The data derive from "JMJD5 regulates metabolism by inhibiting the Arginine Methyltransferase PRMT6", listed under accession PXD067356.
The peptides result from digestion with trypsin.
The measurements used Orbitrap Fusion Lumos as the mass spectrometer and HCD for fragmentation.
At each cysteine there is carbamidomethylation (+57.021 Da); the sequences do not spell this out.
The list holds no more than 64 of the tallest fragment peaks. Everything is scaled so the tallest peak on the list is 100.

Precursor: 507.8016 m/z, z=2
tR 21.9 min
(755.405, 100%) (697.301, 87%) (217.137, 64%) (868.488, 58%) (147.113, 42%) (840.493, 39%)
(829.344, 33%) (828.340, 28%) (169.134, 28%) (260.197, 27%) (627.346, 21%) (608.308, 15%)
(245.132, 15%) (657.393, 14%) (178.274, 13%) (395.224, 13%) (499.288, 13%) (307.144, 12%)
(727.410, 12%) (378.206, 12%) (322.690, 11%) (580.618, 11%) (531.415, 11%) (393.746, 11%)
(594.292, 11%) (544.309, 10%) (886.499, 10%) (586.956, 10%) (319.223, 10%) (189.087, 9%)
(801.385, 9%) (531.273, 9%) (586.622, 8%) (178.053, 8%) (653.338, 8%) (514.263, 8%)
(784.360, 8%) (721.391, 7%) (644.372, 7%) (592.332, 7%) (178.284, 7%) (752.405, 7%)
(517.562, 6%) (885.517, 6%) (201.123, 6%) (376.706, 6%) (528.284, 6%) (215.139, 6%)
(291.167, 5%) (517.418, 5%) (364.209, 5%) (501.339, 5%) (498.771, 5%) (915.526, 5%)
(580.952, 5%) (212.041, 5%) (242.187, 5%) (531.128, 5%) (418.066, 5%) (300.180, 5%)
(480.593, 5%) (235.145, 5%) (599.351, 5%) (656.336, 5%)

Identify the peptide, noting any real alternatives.
VERELQLK
Confidence in the match: 99%

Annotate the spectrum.
y1+ (147.113) | y2+ (260.197) | y4+ (501.339) | y6++ (393.746) | y7+ (915.526) | b4+ (514.263) | b5+ (627.346) | b6+ (755.405) | b6++ (378.206) | b7+ (868.488) | y2-H2O+ (242.187) | a2+ (201.123) | a5+ (599.351) | a6+ (727.410) | a7+ (840.493) | parent-NH3++ (499.288)

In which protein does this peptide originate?
Ankyrin repeat domain-containing protein 17 (ANKRD17, O75179, Homo sapiens), residues 872 to 879 (other genes whose proteins hold it: 1).

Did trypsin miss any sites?
The sequence shows 1: after R3.

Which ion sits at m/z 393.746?
m/z 393.746 is assigned as y6++, that is, the last 6 residues (RELQLK), charge 2+.

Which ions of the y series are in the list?
y1, y2, y4, y6 and y7.